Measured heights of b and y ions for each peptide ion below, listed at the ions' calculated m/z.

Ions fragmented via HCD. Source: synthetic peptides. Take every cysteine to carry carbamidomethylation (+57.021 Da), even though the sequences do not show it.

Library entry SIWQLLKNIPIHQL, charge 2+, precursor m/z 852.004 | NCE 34
132.102;0.140 [y1] 201.123;0.200 [b2]
260.160;0.180 [y2] 387.203;0.140 [b3]
397.219;1.000 [y3] 515.261;0.310 [b4]
607.356;0.860 [y5] 628.345;0.370 [b5]
720.440;0.180 [y6] 722.427;0.100 [b12++]
741.429;0.190 [b6] 751.946;0.100 [y12++]
834.483;0.190 [y7] 962.578;0.290 [y8]
983.567;0.330 [b8] 1075.662;0.340 [y9]
1096.651;0.270 [b9] 1188.746;0.230 [y10]
1306.788;0.330 [b11]

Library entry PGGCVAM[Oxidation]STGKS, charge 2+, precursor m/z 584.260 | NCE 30
106.050;0.060 [y1] 155.081;0.490 [b2]
212.103;0.390 [b3] 234.145;0.410 [y2]
291.166;0.490 [y3] 372.134;0.860 [b4]
392.214;0.210 [y4] 471.202;0.750 [b5]
479.246;0.500 [y5] 531.739;0.110 [b11++]
542.239;0.530 [b6] 626.281;0.350 [y6]
689.275;0.330 [b7] 697.319;0.890 [y7]
776.307;0.120 [b8] 796.387;0.430 [y8]
877.354;0.250 [b9] 934.376;0.260 [b10]
956.418;0.160 [y9] 1013.439;0.500 [y10]
1070.460;1.000 [y11]

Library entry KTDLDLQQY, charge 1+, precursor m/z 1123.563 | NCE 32
182.081;0.080 [y1] 230.150;0.070 [b2]
310.140;0.140 [y2] 345.177;0.220 [b3]
438.198;0.070 [y3] 458.261;0.330 [b4]
551.282;0.050 [y4] 573.288;1.000 [b5]
666.309;0.070 [y5] 686.372;0.650 [b6]
779.393;0.140 [y6] 814.430;0.570 [b7]
942.489;0.320 [b8] 995.468;0.010 [y8]

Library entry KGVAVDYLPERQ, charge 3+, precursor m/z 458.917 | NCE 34
147.076;0.020 [y1] 265.140;0.240 [y4++]
285.192;0.020 [b3] 303.178;0.060 [y2]
356.229;0.050 [b4] 432.220;0.090 [y3]
455.298;0.080 [b5] 529.273;1.000 [y4]
570.325;0.240 [b6] 642.357;0.030 [y5]
733.388;0.230 [b7]